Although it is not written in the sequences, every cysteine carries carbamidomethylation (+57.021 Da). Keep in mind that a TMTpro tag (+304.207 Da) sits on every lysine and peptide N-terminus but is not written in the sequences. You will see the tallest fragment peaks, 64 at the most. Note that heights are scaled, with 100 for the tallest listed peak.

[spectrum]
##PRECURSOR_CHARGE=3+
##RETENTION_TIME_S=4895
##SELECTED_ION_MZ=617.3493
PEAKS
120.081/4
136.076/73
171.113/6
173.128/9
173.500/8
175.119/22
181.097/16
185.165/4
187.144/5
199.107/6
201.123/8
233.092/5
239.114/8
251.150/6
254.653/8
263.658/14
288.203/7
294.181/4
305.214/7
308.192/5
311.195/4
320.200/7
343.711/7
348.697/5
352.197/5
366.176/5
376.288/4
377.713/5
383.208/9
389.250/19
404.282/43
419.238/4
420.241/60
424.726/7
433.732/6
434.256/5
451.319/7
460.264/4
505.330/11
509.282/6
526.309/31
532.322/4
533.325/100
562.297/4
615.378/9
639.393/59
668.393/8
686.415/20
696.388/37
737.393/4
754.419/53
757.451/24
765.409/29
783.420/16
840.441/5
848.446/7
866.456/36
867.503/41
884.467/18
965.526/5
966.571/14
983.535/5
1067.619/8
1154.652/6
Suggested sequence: DIYSTVIDIHTLR [0.99]
Theoretical neutral mass: 1849.0270 Da
Matched intensity: 77%
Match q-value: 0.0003
Source protein: Transmembrane protein 200A (Tmem200a, D3Z9K1)
Protein's organism: Rattus norvegicus
Residues the ladder does not order: none
Fragment assignments:
y1: 175.12
y2: 288.20
y3: 389.25
y4: 526.31
y4++: 263.66
y5: 639.39
y5++: 320.20
y6: 754.42
y6++: 377.71
y7: 867.50
y7++: 434.26
y8: 966.57
y9: 1067.62
y10: 1154.65
b1: 420.24
b2: 533.33
b3: 696.39
b4: 783.42
b5: 884.47
b6: 983.54
y4-NH3: 509.28
y4-H2O++: 254.65
y5-H2O++: 311.20
y6-NH3: 737.39
b4-H2O: 765.41
b5-H2O: 866.46
b6-H2O: 965.53
a2: 505.33
a3: 668.39
int(TV-CO): 173.13
int(TV): 201.12
int(HT): 239.11
int(IH): 251.15
int(IHT): 352.20
int(DIH): 366.18
immonium Y: 136.08
tag ion: 305.21

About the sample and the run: The biological material was derived from Rattus norvegicus. The sample: material: whole brain. Cleaved with trypsin. The mass spectrometer used was Orbitrap Fusion, with HCD as the fragmentation method.